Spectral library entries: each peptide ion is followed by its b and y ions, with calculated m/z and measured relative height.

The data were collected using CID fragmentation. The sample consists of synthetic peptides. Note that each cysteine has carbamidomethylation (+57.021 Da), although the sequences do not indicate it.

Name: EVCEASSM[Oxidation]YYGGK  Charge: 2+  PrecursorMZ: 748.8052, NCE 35
229.1183 1 b(2)
261.1557 20 y(3)
367.6625 1 y(6)++
389.1489 3 b(3)
411.1786 2 y(7)++
424.2191 23 y(4)
490.2131 3 y(9)++
518.1915 9 b(4)
587.2824 25 y(5)
589.2286 20 b(5)
634.7498 92 y(11)++
676.2607 18 b(6)
684.2839 16 y(12)++
734.3178 25 y(6)
763.2927 2 b(7)
821.3498 52 y(7)
908.3818 100 y(8)
910.3281 4 b(8)
979.4189 44 y(9)
1073.3915 8 b(9)
1108.4615 24 y(10)
1236.4547 22 b(10)
1268.4922 11 y(11)
1293.4762 4 b(11)
1350.4977 5 b(12)

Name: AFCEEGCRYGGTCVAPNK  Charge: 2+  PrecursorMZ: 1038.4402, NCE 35
358.2085 22 y(3)
379.1435 1 b(3)
429.2456 12 y(4)
452.2213 1 y(9)++
508.1860 1 b(4)
528.3140 1 y(5)
587.2263 1 b(9)++
611.8035 1 y(11)++
615.7369 1 b(10)++
637.2286 1 b(5)
644.2477 1 b(11)++
688.3447 4 y(6)
691.8188 1 y(12)++
694.2501 2 b(6)
694.7715 2 b(12)++
720.3295 9 y(13)++
784.8508 10 y(14)++
789.3923 3 y(7)
824.3210 1 b(14)++
846.4138 5 y(8)
854.2808 1 b(7)
859.8396 1 b(15)++
903.4353 7 y(9)
908.3660 3 b(16)++
929.3875 12 y(16)++
1002.9217 3 y(17)++
1010.3818 12 b(8)
1066.4987 7 y(10)
1173.4452 9 b(9)
1222.5997 5 y(11)
1230.4667 7 b(10)
1287.4882 6 b(11)
1382.6304 2 y(12)
1388.5358 6 b(12)
1439.6519 11 y(13)
1548.5664 5 b(13)
1568.6945 2 y(14)
1647.6349 30 b(14)
1697.7371 1 y(15)
1718.6720 100 b(15)
1857.7677 1 y(16)
1929.7677 1 b(17)

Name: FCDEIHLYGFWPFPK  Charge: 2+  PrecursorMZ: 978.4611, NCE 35
308.1064 3 b(2)
391.2340 5 y(3)
423.1333 6 b(3)
458.2051 1 b(7)++
488.2867 39 y(4)
521.2632 3 y(8)++
539.7368 2 b(8)++
552.1759 12 b(4)
568.2475 1 b(9)++
641.7817 5 b(10)++
646.3348 7 y(10)++
665.2599 8 b(5)
674.3661 32 y(5)
734.8214 4 b(11)++
767.3981 8 y(12)++
783.3477 11 b(12)++
802.3188 44 b(6)
821.4344 14 y(6)
824.9116 12 y(13)++
856.8820 7 b(13)++
878.4559 60 y(7)
904.9269 23 y(14)++
905.4083 23 b(14)++
915.4029 85 b(7)
1041.5193 84 y(8)
1078.4662 51 b(8)
1135.4877 17 b(9)
1154.6033 51 y(9)
1282.5562 49 b(10)
1291.6622 100 y(10)
1404.7463 16 y(11)
1468.6354 55 b(11)
1533.7889 5 y(12)
1565.6882 3 b(12)
1648.8158 4 y(13)
1712.7566 38 b(13)
1808.8464 1 y(14)
1809.8093 2 b(14)

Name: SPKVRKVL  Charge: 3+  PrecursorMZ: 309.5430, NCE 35
132.1019 9 y(1)
157.0972 9 b(3)++
180.1363 1 y(3)++
185.0921 8 b(2)
231.1703 30 y(2)
258.1868 1 y(4)++
284.6819 8 b(5)++
307.7210 1 y(5)++
313.1870 1 b(3)
348.7294 16 b(6)++
359.2653 1 y(3)
371.7685 42 y(6)++
398.2636 39 b(7)++
412.2554 12 b(4)
420.2949 100 y(7)++
515.3664 1 y(4)
568.3566 1 b(5)
614.4348 2 y(5)
696.4515 1 b(6)
742.5298 1 y(6)

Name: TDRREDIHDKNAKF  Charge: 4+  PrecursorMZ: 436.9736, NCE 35
166.0863 20 y(1)
183.1128 1 y(3)++
187.0951 1 b(3)++
203.1236 1 y(5)+++
217.0819 5 b(2)
220.1138 1 b(5)+++
240.1343 1 y(4)++
241.4659 1 y(6)+++
258.4561 1 b(6)+++
287.1522 1 y(7)+++
294.1812 3 y(2)
296.1508 2 b(7)+++
304.1818 9 y(5)++
324.8469 1 y(8)+++
329.6670 3 b(5)++
341.8371 12 b(8)+++
361.6952 14 y(6)++
363.1892 1 y(9)+++
365.2183 7 y(3)
373.1830 1 b(3)
380.1794 29 b(9)+++
387.1805 75 b(6)++
406.2034 2 y(10)+++
422.8777 35 b(10)+++
443.7225 4 b(7)++
458.2371 1 y(11)+++
460.8920 8 b(11)+++
479.2613 23 y(4)
484.5710 8 b(12)+++
486.7667 34 y(8)++
510.2708 24 y(12)+++
512.2520 17 b(8)++
527.2693 100 b(13)+++
529.2841 2 b(4)
544.2802 1 y(9)++
569.7654 38 b(9)++
607.3562 9 y(5)
633.8129 5 b(10)++
658.3267 1 b(5)
686.8521 1 y(11)++
690.8344 2 b(11)++
722.3832 4 y(6)
726.3529 11 b(12)++
764.9026 1 y(12)++
773.3536 1 b(6)
790.4004 1 b(13)++
859.4421 1 y(7)
1023.4966 1 b(8)
1138.5236 1 b(9)

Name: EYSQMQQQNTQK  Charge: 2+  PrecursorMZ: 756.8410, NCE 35
275.1714 11 y(2)
293.1132 2 b(2)
376.2191 36 y(3)
380.1452 2 b(3)
437.7225 1 y(7)++
490.2620 100 y(4)
503.2427 4 y(8)++
508.2038 2 b(4)
567.2720 19 y(9)++
610.7880 83 y(10)++
618.3206 72 y(5)
639.2443 20 b(5)
692.3197 3 y(11)++
746.3792 54 y(6)
767.3029 6 b(6)
874.4377 55 y(7)
895.3615 22 b(7)
1005.4782 54 y(8)
1023.4200 39 b(8)
1133.5367 5 y(9)
1137.4629 19 b(9)
1220.5688 19 y(10)
1238.5106 18 b(10)
1366.5692 16 b(11)

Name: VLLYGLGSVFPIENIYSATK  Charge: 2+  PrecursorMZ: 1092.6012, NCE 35
319.1976 1 y(3)
326.2438 1 b(3)
406.2296 3 y(4)
489.3072 1 b(4)
546.3286 2 b(5)
568.3033 1 y(10)++
569.2930 4 y(5)
659.4127 6 b(6)
682.3770 2 y(6)
691.3718 1 y(12)++
716.4341 6 b(7)
734.8878 1 y(13)++
763.3985 1 y(14)++
796.4199 5 y(7)
803.4662 3 b(8)
848.4512 2 y(16)++
902.5346 19 b(9)
925.4625 4 y(8)
929.9829 8 y(17)++
986.5250 8 y(18)++
1038.5466 2 y(9)
1049.6030 25 b(10)
1135.5994 67 y(10)
1146.6558 1 b(11)
1259.7399 2 b(12)
1282.6677 100 y(11)
1381.7362 11 y(12)
1388.7825 1 b(13)
1468.7682 12 y(13)
1502.8253 1 b(14)
1525.7897 17 y(14)
1615.9094 3 b(15)
1638.8738 1 y(15)
1695.8953 7 y(16)
1778.9728 2 b(16)
1858.9585 1 y(17)
1866.0048 1 b(17)
1937.0419 1 b(18)

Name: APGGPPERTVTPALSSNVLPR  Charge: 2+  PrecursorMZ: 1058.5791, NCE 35
380.1928 1 b(5)
385.2558 3 y(3)
477.2456 1 b(6)
484.3242 5 y(4)
527.3062 1 y(10)++
532.2802 1 b(11)++
580.8066 2 b(12)++
598.3671 4 y(5)
606.2882 3 b(7)
616.3251 3 b(13)++
627.3643 1 y(12)++
672.8671 3 b(14)++
685.3992 6 y(6)
716.3832 4 b(15)++
755.9387 44 y(14)++
759.8992 2 b(16)++
762.3893 6 b(8)
772.4312 11 y(7)
816.9207 3 b(17)++
820.4600 3 y(15)++
863.4370 4 b(9)
866.4548 7 b(18)++
868.9863 2 y(16)++
885.5153 6 y(8)
917.5127 21 y(17)++
922.9969 2 b(19)++
946.0234 48 y(18)++
956.5524 4 y(9)
962.5054 9 b(10)
971.5233 2 b(20)++
974.5342 100 y(19)++
1023.0605 2 y(20)++
1053.6051 5 y(10)
1063.5531 10 b(11)
1154.6528 23 y(11)
1160.6058 2 b(12)
1231.6429 6 b(13)
1253.7212 20 y(12)
1344.7271 9 b(14)
1354.7689 28 y(13)
1431.7590 3 b(15)
1510.8700 3 y(14)
1518.7911 2 b(16)
1632.8340 4 b(17)
1731.9025 5 b(18)
1736.9653 1 y(16)
1844.9865 10 b(19)
1942.0393 2 b(20)

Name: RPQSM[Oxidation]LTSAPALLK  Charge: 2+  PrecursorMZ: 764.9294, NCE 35
254.1611 5 b(2)
260.1969 11 y(2)
350.2236 1 y(7)++
373.2809 10 y(3)
382.2197 1 b(3)
415.7131 2 b(7)++
444.3181 3 y(4)
457.2895 1 y(9)++
459.2291 3 b(8)++
469.2518 2 b(4)
494.7477 19 b(9)++
530.8072 1 y(10)++
541.3708 47 y(5)
543.2740 26 b(10)++
574.3232 1 y(11)++
578.7926 54 b(11)++
612.4079 10 y(6)
616.2872 3 b(5)
635.3347 34 b(12)++
638.3525 2 y(12)++
686.8788 4 y(13)++
691.8766 20 b(13)++
699.4399 11 y(7)
729.3712 8 b(6)
800.4876 5 y(8)
830.4189 10 b(7)
913.5717 2 y(9)
917.4509 11 b(8)
988.4880 100 b(9)
1060.6071 1 y(10)
1085.5408 2 b(10)
1147.6392 2 y(11)
1156.5779 36 b(11)
1269.6620 54 b(12)
1275.6978 1 y(12)
1372.7505 4 y(13)
1382.7461 32 b(13)